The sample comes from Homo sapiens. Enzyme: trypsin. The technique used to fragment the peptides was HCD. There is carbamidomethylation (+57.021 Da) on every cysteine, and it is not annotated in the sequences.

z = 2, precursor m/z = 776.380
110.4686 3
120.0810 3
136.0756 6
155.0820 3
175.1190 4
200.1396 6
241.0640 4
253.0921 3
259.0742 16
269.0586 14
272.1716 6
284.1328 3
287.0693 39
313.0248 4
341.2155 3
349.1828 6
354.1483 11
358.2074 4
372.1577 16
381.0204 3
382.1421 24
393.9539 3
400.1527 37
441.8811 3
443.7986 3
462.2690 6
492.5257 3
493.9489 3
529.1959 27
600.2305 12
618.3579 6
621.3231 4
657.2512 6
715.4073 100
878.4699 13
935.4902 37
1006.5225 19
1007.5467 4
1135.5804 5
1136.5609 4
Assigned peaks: 136.0756 = Imm-Y, 155.0820 = PG internal, 175.1190 = y1, 349.1828 = y3, 358.2074 = y7++, 462.2690 = y4, 618.3579 = y6, 715.4073 = y7, 878.4699 = y8, 935.4902 = y9, 1006.5225 = y10, 1135.5804 = y11
Top candidate: [+42.0106]-CTIEAGYPGVLSSR (confidence 90%)
Mods: acetylation on the N-terminus; Molecular formula: C66H106N18O23S; Calculated monoisotopic mass: 1550.7399 Da; Bond coverage: 9 of 13; Organism: Homo sapiens; Measured neutral mass: 1550.745 Da